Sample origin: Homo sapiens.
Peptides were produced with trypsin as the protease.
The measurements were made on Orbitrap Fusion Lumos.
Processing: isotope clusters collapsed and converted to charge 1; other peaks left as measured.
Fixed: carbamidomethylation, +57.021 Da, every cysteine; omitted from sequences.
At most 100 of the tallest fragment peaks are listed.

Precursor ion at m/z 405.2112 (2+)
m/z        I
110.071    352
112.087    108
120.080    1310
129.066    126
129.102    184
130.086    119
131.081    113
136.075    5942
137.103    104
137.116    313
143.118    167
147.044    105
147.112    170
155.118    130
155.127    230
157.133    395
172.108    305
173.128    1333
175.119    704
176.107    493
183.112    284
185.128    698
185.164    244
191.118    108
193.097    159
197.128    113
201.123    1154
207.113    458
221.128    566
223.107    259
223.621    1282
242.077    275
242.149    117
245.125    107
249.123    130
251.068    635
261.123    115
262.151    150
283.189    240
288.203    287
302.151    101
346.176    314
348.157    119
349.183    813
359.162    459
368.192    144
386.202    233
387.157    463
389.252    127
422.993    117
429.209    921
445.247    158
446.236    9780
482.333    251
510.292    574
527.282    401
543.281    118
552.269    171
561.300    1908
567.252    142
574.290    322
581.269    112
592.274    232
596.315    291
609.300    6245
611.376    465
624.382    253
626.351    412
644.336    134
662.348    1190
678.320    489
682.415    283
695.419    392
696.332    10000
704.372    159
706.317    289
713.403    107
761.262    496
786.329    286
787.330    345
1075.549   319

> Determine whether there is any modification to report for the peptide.
Modifications to report: none.

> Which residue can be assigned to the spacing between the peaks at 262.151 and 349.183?
Delta = 87.032; match: serine (S) (residue mass 87.032).

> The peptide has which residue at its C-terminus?
Arginine, i.e. R.

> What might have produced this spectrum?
{"ISYPSSR": 0.99}

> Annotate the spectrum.
immonium R-NH3	112.09
immonium Y	136.08
a(2)	173.13
y(1)	175.12
b(2)-H2O	183.11
b(2)	201.12
y(4)++	223.62
y(2)-NH3	245.13
int YP	261.12
y(2)	262.15
b(3)-H2O	346.18
int SYP	348.16
y(3)	349.18
y(4)-NH3	429.21
y(4)	446.24
y(5)-NH3	592.27
y(5)	609.30
y(6)-H2O	678.32
y(6)	696.33

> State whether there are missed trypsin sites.
It has none.

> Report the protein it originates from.
Semenogelin-2 (SEMG2, Q02383), residues 286 to 292.